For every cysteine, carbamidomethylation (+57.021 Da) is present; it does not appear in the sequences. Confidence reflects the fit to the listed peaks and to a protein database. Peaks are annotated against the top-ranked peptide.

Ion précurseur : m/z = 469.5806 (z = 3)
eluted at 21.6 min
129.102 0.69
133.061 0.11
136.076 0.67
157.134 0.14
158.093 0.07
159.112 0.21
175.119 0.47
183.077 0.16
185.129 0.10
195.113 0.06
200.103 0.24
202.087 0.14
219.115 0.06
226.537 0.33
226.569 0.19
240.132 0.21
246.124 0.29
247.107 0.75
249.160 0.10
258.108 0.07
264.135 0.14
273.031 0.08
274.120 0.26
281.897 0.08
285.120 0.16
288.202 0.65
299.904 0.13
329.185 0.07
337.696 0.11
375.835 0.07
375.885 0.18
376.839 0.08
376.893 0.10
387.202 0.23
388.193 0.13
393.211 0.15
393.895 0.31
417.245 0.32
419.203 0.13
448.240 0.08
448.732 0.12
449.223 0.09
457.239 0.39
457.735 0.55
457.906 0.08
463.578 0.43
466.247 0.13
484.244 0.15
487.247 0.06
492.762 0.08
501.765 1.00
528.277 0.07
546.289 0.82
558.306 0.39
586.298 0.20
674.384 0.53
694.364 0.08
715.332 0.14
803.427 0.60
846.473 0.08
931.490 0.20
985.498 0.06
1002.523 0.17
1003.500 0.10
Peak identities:
- 175.12: y1
- 288.20: y2
- 417.25: y3
- 546.29: y4
- 674.38: y5
- 337.70: y5^2
- 803.43: y6
- 931.49: y7
- 466.25: y7^2
- 1002.52: y8
- 501.77: y8^2
- 558.31: y9^2
- 158.09: y1-NH3
- 528.28: y4-H2O
- 329.19: y5-NH3^2
- 393.21: y6-H2O^2
- 457.24: y7-H2O^2
- 457.74: y7-NH3^2
- 985.50: y8-NH3
- 492.76: y8-H2O^2
- 274.12: b2-H2O
- 387.20: b3-H2O
- 586.30: b5-H2O
- 264.14: a2
- 463.58: precursor-H2O^3
- 157.13: internal LA-CO
- 185.13: internal LA
- 200.10: internal AQ
- 258.11: internal QE
- 136.08: immonium Y
Putative peptide: QYLAQEKEEIR [99%]
Mods: none; Elemental formula: C61H99N17O21; Calculated monoisotopic mass: 1405.7201 Da; Cleavages seen: 9 of 10; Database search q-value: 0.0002; Source protein: 60S ribosomal protein L7 (FOMPIDRAFT_1024565, S8E162); Residues: 61-71

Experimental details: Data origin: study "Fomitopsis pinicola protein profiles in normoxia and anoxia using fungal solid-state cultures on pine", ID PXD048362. Organism of origin: Fomitopsis pinicola. The peptides come from proteins digested with trypsin. Data were collected on Orbitrap Exploris 480.